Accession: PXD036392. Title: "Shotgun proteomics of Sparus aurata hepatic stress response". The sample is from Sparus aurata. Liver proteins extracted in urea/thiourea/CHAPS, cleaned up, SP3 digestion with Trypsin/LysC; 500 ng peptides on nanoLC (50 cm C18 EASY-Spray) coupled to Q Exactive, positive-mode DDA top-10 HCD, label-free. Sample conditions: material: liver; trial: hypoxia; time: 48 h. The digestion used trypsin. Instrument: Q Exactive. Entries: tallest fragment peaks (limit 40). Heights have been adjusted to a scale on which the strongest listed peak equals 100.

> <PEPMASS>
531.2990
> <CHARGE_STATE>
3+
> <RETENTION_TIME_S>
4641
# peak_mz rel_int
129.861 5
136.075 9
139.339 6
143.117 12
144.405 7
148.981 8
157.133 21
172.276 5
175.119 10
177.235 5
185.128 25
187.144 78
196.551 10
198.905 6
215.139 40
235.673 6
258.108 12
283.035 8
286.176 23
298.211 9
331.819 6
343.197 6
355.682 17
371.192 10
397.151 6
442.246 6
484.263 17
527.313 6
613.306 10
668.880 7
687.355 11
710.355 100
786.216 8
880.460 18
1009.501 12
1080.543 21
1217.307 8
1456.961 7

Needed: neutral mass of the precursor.
1590.875 Da [(m/z − 1.00728) × 3].

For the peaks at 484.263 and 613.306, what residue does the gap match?
They sit 129.043 apart, and that matches glutamate (E) (residue mass 129.043).

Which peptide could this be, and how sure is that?
TIAIIAEGIPEAHTR
Match confidence: 99%

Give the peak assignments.
y6: 710.355
a2: 187.144
b2: 215.139
internal-IA: 185.128
b3: 286.176
y10: 1080.543
internal-IA-28: 157.133
y8: 880.460
y4: 484.263
y6(2+): 355.682
internal-AEG: 258.108
y9: 1009.501
internal-IAEG: 371.192
y1: 175.119
y5: 613.306
internal-IAI: 298.211

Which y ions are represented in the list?
y1, y4, y5, y6, y8, y9 and y10.